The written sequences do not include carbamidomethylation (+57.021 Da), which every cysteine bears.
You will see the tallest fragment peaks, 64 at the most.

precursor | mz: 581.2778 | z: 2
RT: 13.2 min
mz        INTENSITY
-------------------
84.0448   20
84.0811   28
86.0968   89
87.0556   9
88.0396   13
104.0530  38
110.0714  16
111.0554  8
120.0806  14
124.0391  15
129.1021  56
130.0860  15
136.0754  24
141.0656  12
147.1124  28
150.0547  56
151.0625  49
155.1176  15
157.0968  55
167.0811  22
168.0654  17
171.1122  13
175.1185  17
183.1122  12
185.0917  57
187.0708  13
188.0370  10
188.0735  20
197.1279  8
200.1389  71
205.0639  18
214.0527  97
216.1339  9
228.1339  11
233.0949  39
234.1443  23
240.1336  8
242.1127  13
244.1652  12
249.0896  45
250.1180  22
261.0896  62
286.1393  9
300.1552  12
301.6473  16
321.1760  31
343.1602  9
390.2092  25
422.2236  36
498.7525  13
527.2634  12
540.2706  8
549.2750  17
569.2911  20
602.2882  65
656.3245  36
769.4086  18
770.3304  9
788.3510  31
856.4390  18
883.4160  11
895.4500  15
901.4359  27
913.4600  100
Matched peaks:
147.1124  y1 +K
234.1443  y2 +S
321.1760  y3 +S
422.2236  y4 +T
569.2911  y5 +F
656.3245  y6 +S
769.4086  y7 +L
856.4390  y8 +S
913.4600  y9 +G
249.0896  b2 +TM[+15.9949]
129.1021  y1-H2O
130.0860  y1-NH3
216.1339  y2-H2O
895.4500  y9-H2O
185.0917  b2-CH4SO
242.1127  b3-CH4SO
549.2750  p-CH4SO++
84.0811  imm(K-NH3)
86.0968  imm(L/I)
104.0530  imm(M)
120.0806  imm(F)
ID: TM[+15.9949]GSLSFTSSK (confidence 0.99)
Calculated monoisotopic mass: 1160.5383 Da; Precursor mass error: +2.3 ppm; Intensity explained: 41%; Organism: Coprothermobacter proteolyticus; Neutral mass: 1160.541 Da

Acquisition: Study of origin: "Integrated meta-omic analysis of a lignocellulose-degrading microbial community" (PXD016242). Experimental condition: organism: SEM1b microbial consortium (Ruminiclostridium thermocellum, Coprothermobacter proteolyticus, Methanothermobacter thermautotrophicus and others); material: cells from culture; medium: spruce cellulose medium; time: 18 h. Proteins were digested with trypsin. Setup: Q Exactive, HCD.